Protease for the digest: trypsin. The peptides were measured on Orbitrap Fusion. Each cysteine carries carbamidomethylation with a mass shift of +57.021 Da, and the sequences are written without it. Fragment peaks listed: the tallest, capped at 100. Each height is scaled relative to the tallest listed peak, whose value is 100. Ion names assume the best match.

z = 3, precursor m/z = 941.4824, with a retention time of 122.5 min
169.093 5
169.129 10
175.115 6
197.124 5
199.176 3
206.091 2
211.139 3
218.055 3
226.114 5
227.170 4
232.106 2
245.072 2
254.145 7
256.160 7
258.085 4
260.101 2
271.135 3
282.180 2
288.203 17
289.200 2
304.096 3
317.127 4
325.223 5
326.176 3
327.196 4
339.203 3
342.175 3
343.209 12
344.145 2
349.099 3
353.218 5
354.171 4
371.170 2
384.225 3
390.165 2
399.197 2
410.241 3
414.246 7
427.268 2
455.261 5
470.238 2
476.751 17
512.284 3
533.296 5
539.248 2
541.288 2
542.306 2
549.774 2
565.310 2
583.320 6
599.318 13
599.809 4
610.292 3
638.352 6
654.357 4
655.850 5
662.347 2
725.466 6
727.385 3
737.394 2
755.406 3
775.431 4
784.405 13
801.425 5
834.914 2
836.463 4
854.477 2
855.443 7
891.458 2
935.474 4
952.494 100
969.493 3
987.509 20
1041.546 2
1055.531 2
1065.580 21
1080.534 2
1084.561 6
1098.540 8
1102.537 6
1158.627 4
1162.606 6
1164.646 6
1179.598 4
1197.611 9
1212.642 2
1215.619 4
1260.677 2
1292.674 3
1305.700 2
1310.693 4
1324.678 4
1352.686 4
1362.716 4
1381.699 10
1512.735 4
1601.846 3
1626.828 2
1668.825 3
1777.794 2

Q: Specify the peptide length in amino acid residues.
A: Number of residues: 30.

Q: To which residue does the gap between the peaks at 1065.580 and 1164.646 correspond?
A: Between the peaks lies a gap of 99.066, matching valine (V), for which the residue mass is 99.068.

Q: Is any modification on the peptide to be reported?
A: Modifications to report: none.

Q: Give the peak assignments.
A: 343.21: y3, 414.25: y4, 542.31: y5, 727.39: y7, 784.41: y8, 855.44: y9, 952.49: y10, 476.75: y10^2+, 1065.58: y11, 533.30: y11^2+, 1164.65: y12, 1324.68: y13, 1381.70: y14, 1512.74: y15, 384.23: b5, 455.26: b6, 512.28: b7, 583.32: b8, 654.36: b9, 755.41: b10, 854.48: b11, 969.49: b12, 1098.54: b13, 1197.61: b14, 1310.69: b15, 565.31: b8-H2O, 737.39: b10-H2O, 836.46: b11-H2O, 1080.53: b13-H2O, 1179.60: b14-H2O, 1292.67: b15-H2O, 427.27: a6, 935.47: prec-H2O^3+, 282.18: LPA internal, 317.13: GCV internal, 339.20: LPAG internal, 344.15: VDE internal, 349.10: MGC internal, 371.17: GQGQ internal

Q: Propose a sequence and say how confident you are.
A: AALAGAGAATVDEVLMGCVLPAGQGQAPAR, 99%
Probably mixed in: DGMPVGVSSLVLSTQHLDPDLTSADIR/3 at m/z 941.81, with 288.20: y2, 304.10: b3, 662.35: y6, 775.43: y7, 987.51: y9, 1102.54: y10, 1215.62: y11, 1352.69: y12, 1668.83: y15